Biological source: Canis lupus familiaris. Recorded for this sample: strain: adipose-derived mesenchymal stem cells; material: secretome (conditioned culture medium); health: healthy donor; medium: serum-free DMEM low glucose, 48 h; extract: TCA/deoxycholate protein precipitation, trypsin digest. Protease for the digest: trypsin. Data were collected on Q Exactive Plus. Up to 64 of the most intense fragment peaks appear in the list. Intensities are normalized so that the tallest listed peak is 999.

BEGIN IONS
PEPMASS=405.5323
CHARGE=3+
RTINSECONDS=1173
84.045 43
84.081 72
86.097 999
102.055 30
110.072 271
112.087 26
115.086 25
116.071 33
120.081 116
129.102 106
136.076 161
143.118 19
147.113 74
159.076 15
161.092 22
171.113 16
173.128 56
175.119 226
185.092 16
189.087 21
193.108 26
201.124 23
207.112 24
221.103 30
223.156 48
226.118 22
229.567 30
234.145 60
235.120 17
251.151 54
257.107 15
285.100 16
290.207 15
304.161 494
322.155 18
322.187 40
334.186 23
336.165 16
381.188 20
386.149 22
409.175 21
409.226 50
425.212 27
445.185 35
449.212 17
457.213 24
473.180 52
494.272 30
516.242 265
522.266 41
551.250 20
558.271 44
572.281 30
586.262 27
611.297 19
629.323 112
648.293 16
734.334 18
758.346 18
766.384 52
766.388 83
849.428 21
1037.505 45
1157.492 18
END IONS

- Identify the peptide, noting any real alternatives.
  ISTM(ox)HLPDER
Certainty: confident, 99%

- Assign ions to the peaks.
  84.045: imm E-H2O | 86.097: imm L/I | 102.055: imm E | 110.072: imm H | 112.087: imm R-NH3 | 161.092: int ST-CO | 173.128: a2 | 175.119: y1 | 189.087: int ST | 201.124: b2 | 223.156: int HL-CO | 251.151: int HL | 257.107: int M(ox)H-CO | 285.100: int M(ox)H | 304.161: y2 | 386.149: int TM(ox)H | 425.212: y7-CH4SO^2 | 449.212: b4 | 457.213: y7^2 | 473.180: int STM(ox)H | 516.242: y4 | 522.266: b5-CH4SO | 551.250: y9^2 | 558.271: a5 | 586.262: b5 | 629.323: y5 | 766.384: y6 | 1037.505: y9-CH4SO

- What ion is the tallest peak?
  m/z 86.097: imm L/I, the immonium ion of leucine or isoleucine.

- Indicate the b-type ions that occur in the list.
  b2, b4 and b5.

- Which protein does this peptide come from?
  Insulin-like growth factor-binding protein 2 (LOC119864970, A0A8C0P3Z4), residues 250 to 259; it is shared, with other genes numbering 1.